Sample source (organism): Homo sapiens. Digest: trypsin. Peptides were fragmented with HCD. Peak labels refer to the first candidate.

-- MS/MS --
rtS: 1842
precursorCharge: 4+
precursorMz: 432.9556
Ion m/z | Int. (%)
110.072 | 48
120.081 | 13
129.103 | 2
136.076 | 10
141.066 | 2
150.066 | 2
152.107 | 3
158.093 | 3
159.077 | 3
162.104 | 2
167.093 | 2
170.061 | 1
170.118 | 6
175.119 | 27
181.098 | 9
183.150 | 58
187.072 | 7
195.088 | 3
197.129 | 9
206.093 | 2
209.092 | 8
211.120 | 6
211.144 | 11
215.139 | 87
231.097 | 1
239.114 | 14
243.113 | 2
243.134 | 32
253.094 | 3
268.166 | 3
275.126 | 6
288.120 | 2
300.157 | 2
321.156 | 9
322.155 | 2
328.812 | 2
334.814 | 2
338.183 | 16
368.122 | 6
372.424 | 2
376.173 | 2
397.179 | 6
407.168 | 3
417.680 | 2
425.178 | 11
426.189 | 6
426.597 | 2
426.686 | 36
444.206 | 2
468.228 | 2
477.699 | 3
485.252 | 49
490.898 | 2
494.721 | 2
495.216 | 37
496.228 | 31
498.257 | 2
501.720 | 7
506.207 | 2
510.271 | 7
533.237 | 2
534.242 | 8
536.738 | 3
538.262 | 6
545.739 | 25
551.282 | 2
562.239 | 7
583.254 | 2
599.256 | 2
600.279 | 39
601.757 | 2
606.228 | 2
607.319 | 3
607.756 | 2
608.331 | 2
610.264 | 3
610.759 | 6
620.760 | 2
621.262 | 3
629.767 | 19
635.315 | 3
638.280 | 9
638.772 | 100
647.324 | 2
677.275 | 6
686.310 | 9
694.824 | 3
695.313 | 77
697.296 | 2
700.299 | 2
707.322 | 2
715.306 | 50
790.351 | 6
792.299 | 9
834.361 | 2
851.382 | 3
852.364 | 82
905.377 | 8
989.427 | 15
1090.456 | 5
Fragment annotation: 175.119 y1 +R, 338.183 y2 +Y, 485.252 y3 +F, 600.279 y4 +D, 715.306 y5 +N[Deamidated], 852.364 y6 +H, 426.686 y6++, 989.427 y7 +H, 495.216 y7++, 545.739 y8++ +T, 610.264 y9++ +E, 638.772 y10++ +G, 695.313 y11++ +L, 496.228 y12+++ +P, 372.424 y12++++, 243.134 b2 +LE, 158.093 y1-NH3, 321.156 y2-NH3, 468.228 y3-NH3, 583.254 y4-NH3, 697.296 y5-H2O, 834.361 y6-H2O, 417.680 y6-H2O++, 536.738 y8-H2O++, 629.767 y10-H2O++, 686.310 y11-H2O++, 215.139 a2, 159.077 int. GE-CO, 183.150 int. PL-CO, 187.072 int. GE, 211.120 int. TH-CO, 211.144 int. PL, 231.097 int. ET, 239.114 int. TH, 253.094 int. HN[Deamidated], 268.166 int. PLG, 275.126 int. HH, 288.120 int. GET, 300.157 int. LGE, 368.122 int. HN[Deamidated]D, 376.173 int. THH, 425.178 int. GETH, 498.257 int. PLGET, 635.315 int. PLGETH, 110.072 H immonium, 120.081 F immonium, 136.076 Y immonium
Candidates:
1. LEPLGETHHN[Deamidated]DFYR (prob. 0.99)
PTMs: deamidation on N10 | Mass error: +1.7 ppm | Share of listed intensity explained: 83% | Bond coverage: 12 of 13 | Stretches of unproven order: L1-E2